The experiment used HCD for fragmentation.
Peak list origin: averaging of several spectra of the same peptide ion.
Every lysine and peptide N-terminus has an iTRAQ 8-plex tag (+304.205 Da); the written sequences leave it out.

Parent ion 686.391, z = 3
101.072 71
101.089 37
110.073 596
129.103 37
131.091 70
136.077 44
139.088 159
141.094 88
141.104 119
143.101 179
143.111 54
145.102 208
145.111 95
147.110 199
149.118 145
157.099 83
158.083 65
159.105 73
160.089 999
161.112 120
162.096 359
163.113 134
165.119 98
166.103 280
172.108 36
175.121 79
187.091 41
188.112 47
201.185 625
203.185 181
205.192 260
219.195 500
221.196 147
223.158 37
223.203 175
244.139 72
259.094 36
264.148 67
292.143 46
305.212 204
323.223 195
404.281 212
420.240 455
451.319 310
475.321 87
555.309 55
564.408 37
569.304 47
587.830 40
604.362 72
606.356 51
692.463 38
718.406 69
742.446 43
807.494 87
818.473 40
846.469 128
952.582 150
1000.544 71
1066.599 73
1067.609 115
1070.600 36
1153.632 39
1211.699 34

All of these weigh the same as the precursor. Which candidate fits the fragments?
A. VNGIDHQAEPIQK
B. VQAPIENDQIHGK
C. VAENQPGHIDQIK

C
Matched b and y fragment ions: 3 for A, 2 for B and 13 for C.

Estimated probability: 99%
Fragment assignments: 451.319 y1 | 564.408 y2 | 692.463 y3 | 807.494 y4 | 1211.699 y8 | 606.356 y8++ | 404.281 b1 | 475.321 b2 | 604.362 b3 | 718.406 b4 | 846.469 b5 | 1000.544 b7 | 569.304 b8++ | 818.473 a5 | 292.143 internal-PGH | 101.072 imm(Q) | 110.073 imm(H) | 305.212 tag ion